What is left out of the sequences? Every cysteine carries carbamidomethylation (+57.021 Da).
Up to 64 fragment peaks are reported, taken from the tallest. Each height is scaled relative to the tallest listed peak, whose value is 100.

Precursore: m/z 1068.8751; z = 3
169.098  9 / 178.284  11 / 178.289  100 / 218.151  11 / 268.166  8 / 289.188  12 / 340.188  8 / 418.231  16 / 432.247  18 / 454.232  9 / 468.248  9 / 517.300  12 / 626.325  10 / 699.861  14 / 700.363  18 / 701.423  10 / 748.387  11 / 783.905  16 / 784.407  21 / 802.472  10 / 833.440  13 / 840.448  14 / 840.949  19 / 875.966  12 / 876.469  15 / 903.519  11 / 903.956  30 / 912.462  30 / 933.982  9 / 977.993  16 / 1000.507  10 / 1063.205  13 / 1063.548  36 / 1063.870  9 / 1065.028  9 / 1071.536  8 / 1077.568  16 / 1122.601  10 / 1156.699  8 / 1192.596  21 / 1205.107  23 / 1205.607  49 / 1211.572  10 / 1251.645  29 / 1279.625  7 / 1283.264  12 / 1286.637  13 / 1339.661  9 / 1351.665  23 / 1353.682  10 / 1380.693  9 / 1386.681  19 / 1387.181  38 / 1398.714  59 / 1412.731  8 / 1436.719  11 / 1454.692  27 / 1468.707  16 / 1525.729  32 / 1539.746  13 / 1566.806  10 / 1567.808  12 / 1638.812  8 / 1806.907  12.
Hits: unidentified

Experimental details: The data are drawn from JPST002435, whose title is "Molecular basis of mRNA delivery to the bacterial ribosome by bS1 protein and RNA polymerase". organism=Escherichia coli. Conditions of this sample: fraction: peptide SEC fraction 5. The digestion used trypsin. Run on Orbitrap Fusion Lumos, fragmented with HCD.